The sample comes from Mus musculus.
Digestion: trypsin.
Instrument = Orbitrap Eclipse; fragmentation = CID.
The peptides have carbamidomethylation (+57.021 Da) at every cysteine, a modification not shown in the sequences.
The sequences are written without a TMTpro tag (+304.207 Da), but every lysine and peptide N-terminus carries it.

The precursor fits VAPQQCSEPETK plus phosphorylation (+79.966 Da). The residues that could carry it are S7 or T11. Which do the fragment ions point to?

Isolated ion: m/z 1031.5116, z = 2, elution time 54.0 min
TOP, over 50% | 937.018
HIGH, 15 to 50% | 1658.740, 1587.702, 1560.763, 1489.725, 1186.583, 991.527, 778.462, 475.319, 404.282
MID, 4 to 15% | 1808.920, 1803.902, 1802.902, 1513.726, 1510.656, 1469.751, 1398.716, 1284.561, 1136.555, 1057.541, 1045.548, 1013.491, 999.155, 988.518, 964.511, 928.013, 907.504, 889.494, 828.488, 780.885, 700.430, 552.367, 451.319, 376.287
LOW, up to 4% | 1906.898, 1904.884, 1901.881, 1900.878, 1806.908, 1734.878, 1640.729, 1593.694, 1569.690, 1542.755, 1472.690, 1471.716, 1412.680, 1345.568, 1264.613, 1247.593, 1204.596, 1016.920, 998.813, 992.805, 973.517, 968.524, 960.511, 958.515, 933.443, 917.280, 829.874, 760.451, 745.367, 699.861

Looking at y2 at 552.367, y4 at 778.462 and y5 at 907.504, the match is with S7, not with T11. VAPQQCS[Phospho]EPETK, with S7 as the site.

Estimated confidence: 0.99
Ions assigned: y1 at 451.319, y2 at 552.367, y4 at 778.462, y5 at 907.504, y10 at 1587.702, y11 at 1658.740, y11^2+ at 829.874, b1 at 404.282, b2 at 475.319, b4 at 700.430, b5 at 828.488, b6 at 988.518, b8 at 1284.561, b10 at 1510.656, y4-18 at 760.451, y5-18 at 889.494, y7-98 at 1136.555, y8-98 at 1264.613, y8-17 at 1345.568, y10-98 at 1489.725, y10-18 at 1569.690, y10-98^2+ at 745.367, y11-98 at 1560.763, y11-18 at 1640.729, y11-98^2+ at 780.885, b7-98 at 1057.541, b8-98 at 1186.583, b10-98 at 1412.680, b11-98 at 1513.726, b11-18 at 1593.694, a1 at 376.287